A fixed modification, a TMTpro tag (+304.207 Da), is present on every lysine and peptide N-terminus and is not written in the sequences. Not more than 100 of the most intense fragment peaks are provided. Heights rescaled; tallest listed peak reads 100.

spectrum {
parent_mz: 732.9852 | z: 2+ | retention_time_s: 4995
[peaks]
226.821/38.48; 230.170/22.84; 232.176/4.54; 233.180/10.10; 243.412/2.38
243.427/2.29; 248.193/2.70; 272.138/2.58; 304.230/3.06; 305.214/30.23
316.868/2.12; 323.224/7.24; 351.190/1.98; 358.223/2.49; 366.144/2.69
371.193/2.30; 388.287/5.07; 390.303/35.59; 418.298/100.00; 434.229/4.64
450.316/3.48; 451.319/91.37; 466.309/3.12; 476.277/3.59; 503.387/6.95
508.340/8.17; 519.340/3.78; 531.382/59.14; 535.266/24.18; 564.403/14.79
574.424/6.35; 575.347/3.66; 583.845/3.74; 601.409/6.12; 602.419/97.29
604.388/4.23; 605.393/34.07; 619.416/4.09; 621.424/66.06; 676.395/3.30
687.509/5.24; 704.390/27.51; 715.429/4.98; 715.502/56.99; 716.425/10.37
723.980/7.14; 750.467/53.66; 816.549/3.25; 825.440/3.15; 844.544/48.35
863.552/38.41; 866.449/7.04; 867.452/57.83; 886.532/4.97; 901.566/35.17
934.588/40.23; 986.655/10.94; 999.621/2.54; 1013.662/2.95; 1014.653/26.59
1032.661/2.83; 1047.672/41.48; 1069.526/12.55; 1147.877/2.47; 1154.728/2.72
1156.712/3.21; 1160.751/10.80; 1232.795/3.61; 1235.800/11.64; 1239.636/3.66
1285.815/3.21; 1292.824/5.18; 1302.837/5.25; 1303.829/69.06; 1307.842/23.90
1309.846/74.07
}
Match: LLAIEGIK (99%)
Precursor error: -1.0 ppm; Bonds covered: 7 of 7; Order not shown by the fragments: none
Fragment assignments:
mz,ion
451.319,y1
564.403,y2
621.424,y3
750.467,y4
863.552,y5
934.588,y6
1047.672,y7
418.298,b1
531.382,b2
602.419,b3
715.502,b4
844.544,b5
901.566,b6
1014.653,b7
390.303,a1
503.387,a2
574.424,a3
687.509,a4
816.549,a5
986.655,a7
723.980,p-H2O++
371.193,AIEG internal
305.214,intact tag

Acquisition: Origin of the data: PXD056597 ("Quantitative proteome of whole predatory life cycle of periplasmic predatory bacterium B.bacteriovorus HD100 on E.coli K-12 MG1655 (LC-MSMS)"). The sample was prepared from Bdellovibrio bacteriovorus HD100. Recorded for this sample: strain: HD100 and K-12 MG1655; material: cell pellet; genotype: wild type; medium: Ca/HEPES buffer. Digestion was done with trypsin. The instrument used was Orbitrap Fusion Lumos.